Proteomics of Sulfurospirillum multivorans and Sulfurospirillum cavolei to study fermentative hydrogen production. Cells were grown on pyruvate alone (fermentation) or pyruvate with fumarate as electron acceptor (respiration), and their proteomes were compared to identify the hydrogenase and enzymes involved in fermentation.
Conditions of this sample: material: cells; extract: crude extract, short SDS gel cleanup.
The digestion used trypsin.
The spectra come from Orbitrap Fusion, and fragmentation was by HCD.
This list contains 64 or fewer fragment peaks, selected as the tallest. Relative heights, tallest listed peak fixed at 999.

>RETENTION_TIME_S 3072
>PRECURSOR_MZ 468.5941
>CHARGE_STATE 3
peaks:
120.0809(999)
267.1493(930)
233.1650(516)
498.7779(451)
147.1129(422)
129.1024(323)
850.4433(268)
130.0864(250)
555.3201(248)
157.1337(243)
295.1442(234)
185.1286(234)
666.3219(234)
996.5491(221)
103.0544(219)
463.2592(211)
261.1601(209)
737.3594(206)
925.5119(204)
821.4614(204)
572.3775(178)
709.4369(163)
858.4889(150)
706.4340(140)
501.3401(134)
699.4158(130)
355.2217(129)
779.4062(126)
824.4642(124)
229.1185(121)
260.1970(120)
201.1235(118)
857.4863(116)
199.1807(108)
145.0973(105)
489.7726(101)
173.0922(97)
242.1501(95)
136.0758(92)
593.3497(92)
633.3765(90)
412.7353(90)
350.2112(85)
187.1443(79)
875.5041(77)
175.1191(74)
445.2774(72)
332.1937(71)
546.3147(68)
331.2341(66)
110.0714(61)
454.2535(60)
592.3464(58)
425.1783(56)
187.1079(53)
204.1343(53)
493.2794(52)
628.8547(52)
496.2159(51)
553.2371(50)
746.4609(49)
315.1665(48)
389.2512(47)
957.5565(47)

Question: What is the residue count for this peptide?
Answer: The peptide has 13 residues.

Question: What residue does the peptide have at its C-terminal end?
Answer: K, lysine.

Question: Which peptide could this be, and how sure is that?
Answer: FFIATDHAGIAIK
Certainty: 0.99

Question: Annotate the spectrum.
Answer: 110.0714 [immonium H]; 120.0809 [immonium F]; 129.1024 [y1-H2O]; 130.0864 [y1-NH3]; 145.0973 [AT-CO internal]; 147.1129 [y1]; 157.1337 [IA-CO internal]; 173.0922 [AT internal]; 185.1286 [IA internal]; 233.1650 [FI-CO internal]; 242.1501 [AGI internal]; 260.1970 [y2]; 261.1601 [FI internal]; 267.1493 [a2]; 295.1442 [b2]; 331.2341 [y3]; 355.2217 [y7^2]; 412.7353 [y8^2]; 425.1783 [ATDH internal]; 454.2535 [y9-H2O^2]; 463.2592 [y9^2]; 489.7726 [y10-H2O^2]; 498.7779 [y10^2]; 501.3401 [y5]; 546.3147 [y11-H2O^2]; 555.3201 [y11^2]; 572.3775 [y6]; 628.8547 [y12^2]; 709.4369 [y7]; 824.4642 [y8]; 925.5119 [y9]; 996.5491 [y10]

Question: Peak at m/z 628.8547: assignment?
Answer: The peak at m/z 628.8547 comes from y12^2, that is, the last 12 residues (FIATDHAGIAIK), charge 2+.